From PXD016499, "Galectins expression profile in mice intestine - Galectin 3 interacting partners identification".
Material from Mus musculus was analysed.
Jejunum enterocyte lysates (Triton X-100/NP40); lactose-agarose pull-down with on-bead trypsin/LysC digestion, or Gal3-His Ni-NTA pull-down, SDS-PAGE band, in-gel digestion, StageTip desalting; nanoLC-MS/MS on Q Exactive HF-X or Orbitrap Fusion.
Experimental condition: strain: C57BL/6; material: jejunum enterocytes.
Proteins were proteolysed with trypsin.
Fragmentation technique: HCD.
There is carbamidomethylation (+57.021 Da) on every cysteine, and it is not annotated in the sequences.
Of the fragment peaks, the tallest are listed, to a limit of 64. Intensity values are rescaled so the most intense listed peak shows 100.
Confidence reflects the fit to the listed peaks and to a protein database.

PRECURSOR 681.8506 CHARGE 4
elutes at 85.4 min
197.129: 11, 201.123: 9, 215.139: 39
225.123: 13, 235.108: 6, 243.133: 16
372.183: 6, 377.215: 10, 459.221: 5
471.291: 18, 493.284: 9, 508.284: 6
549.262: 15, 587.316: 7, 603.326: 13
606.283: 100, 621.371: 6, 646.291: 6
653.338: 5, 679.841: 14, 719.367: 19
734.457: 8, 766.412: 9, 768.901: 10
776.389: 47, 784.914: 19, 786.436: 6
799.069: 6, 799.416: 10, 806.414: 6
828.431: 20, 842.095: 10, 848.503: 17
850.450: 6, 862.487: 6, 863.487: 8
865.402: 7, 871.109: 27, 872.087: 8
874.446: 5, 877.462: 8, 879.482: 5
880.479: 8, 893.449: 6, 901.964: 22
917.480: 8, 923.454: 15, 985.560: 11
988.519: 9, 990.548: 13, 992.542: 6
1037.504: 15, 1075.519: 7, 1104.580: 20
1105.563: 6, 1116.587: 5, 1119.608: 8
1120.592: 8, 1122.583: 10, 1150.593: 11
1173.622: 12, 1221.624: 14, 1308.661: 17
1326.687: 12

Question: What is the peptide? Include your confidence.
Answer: ISETEFRDPIYSIGMHNLLAYVR
Chance of being right: 99%
Other contenders: -

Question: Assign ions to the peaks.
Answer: 201.123 b2, 493.284 y8^2, 508.284 y4, 587.316 y10^2, 621.371 y5, 734.457 y6, 768.901 y13^2, 776.389 b13^2, 799.069 y20^3, 842.095 y21^3, 848.503 y7, 871.109 y22^3, 985.560 y8, 1075.519 b9, 1116.587 y9, 1173.622 y10
Probable co-eluting peptide: ELFSPLHALNFGIGGDTTR, 3+, precursor 682.35. Ions: 243.133 b2, 377.215 y3, 549.262 y5, 606.283 y6, 719.367 y7, 923.454 y9, 1037.504 y10, 1150.593 y11, 1221.624 y12, 1326.687 b12